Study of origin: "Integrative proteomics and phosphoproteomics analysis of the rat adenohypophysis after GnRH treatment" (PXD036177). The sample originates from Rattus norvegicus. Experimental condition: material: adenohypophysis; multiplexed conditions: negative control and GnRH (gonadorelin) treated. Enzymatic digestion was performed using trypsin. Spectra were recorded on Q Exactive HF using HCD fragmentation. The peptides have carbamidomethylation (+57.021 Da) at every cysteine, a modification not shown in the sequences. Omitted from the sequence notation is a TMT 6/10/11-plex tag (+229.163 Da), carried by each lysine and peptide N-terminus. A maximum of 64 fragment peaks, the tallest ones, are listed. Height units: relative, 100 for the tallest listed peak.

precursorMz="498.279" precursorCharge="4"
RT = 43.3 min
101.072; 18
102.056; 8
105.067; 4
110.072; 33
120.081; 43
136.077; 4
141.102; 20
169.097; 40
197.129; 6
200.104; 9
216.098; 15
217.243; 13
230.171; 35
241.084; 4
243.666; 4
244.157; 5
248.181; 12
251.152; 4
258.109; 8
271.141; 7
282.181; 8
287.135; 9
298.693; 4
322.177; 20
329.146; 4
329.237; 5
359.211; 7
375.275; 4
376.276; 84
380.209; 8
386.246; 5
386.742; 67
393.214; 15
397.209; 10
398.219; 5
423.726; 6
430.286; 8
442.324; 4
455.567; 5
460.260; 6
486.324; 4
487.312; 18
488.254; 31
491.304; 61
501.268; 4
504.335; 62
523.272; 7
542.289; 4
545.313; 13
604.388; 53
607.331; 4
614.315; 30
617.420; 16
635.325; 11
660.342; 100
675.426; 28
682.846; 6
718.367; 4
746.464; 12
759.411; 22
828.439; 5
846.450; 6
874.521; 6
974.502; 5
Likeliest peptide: SLDDVSQAAQELQK, 99%
Elemental formula: C79[13C]8H146N20[15N]2O30 | Calculated mass: 1989.0784 Da | Intensity explained: 41% | Bonds covered: 11 of 13 | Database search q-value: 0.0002 | Stretches of unproven order: S1-L2
Identified fragments: 660.342 [b4] | 376.276 [y1] | 504.335 [y2] | 230.171 [intact tag] | 759.411 [b5] | 487.312 [y2-NH3] | 101.072 [imm(Q)] | 617.420 [y3] | 545.313 [b3] | 746.464 [y4] | 287.135 [int. SQA] | 102.056 [imm(E)] | 430.286 [b2] | 271.141 [int. QAA] | 846.450 [b6] | 874.521 [y5] | 828.439 [b6-H2O] | 244.157 [y2-NH3++] | 974.502 [b7] | 329.146 [int. AQE] | 486.324 [y2-H2O]